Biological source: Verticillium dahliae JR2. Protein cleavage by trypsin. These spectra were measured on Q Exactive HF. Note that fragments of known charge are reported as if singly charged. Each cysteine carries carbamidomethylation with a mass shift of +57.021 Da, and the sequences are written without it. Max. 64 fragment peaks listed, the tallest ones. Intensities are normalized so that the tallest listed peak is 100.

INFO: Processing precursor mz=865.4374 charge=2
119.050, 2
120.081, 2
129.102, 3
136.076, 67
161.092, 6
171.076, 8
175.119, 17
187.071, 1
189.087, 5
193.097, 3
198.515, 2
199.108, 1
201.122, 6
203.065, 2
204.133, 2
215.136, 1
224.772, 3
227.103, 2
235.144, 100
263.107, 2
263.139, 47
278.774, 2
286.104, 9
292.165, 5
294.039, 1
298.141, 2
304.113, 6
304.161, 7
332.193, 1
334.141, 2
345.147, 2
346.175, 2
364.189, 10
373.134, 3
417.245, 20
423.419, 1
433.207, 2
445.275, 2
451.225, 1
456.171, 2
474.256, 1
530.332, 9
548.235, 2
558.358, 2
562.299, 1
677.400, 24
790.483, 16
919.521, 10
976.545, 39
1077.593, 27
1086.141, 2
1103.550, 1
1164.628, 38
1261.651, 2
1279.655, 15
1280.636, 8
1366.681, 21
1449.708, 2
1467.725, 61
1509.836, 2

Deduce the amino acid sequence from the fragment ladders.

Since the precursor at m/z 865.4374 has charge 2+, its neutral mass is 1728.860 Da.

y ladder as read from the C-terminus, with water plus a proton (19.018) as the base:
y1 175.119: +156.101 = R
y2 304.161: +129.042 = E
y3 417.245: +113.084 = L/I
y4 530.332: +113.087 = L/I
y5 677.400: +147.068 = F
y6 790.483: +113.083 = L/I
y7 919.521: +129.038 = E
y8 976.545: +57.024 = G
y9 1077.593: +101.048 = T
y10 1164.628: +87.035 = S
y11 1279.655: +115.027 = D
y12 1366.681: +87.026 = S
y13 1467.725: +101.044 = T
Difference between MH+ and the last y ion: 262.14 = possibly V + Y (order not shown)

b series, read from the N-terminus, starting from a proton (1.007):
b2 263.139: +262.132 = possibly V + Y (order not shown)
b3 364.189: +101.050 = T

Sequence with mass gaps: {262.132}TSDSTGELFLLER. L stands for leucine or isoleucine, which have the same mass.

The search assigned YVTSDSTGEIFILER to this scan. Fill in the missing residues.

YV weighs 262.132, for the gap of 262.132.
Total: 1728.857 Da calculated, 1728.860 Da from the precursor.

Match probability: 0.99
Marked peaks:
235.14	a2
136.08	Y immonium
1467.73	y13
263.14	b2
976.55	y8
1164.63	y10
1077.59	y9
677.40	y5
1366.68	y12
417.25	y3
175.12	y1
790.48	y6
1279.66	y11
919.52	y7
364.19	b3
530.33	y4
286.10	internal TSD-H2O
171.08	internal TS-H2O
304.16	y2
201.12	internal VT
304.11	internal TSD
161.09	internal TS-CO
189.09	internal TS
346.18	b3-H2O
548.24	b5-H2O
1449.71	y13-H2O
433.21	b4-H2O
203.07	internal SD
1261.65	y11-H2O
120.08	F immonium
187.07	internal GE